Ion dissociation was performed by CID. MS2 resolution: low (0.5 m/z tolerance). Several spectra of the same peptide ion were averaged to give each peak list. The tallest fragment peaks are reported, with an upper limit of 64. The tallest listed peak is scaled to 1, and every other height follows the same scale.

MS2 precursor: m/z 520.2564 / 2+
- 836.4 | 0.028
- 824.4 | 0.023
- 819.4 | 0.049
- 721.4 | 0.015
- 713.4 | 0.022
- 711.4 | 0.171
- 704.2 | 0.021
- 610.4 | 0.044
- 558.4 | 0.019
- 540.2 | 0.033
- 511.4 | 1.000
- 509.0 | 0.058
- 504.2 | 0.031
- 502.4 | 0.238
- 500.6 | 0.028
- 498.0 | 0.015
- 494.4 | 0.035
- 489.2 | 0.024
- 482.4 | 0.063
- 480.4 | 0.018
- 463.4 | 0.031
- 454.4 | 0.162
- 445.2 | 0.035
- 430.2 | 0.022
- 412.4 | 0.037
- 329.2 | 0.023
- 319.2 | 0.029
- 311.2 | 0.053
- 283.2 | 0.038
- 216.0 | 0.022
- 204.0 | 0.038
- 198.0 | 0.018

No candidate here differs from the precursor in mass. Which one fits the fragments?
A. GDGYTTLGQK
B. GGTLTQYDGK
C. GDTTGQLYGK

Option B. Ion matches (b and y): 2 for A, 14 for B and 3 for C.

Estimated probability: 0.99
Annotation: 216.0 (b3), 311.2 (b4-H2O), 319.2 (y3), 329.2 (b4), 430.2 (b5), 454.4 (y8-H2O 2+), 463.4 (y8 2+), 511.4 (precursor-H2O 2+), 540.2 (b6-H2O), 558.4 (b6), 610.4 (y5), 711.4 (y6), 721.4 (b7), 819.4 (b8-NH3), 824.4 (y7), 836.4 (b8)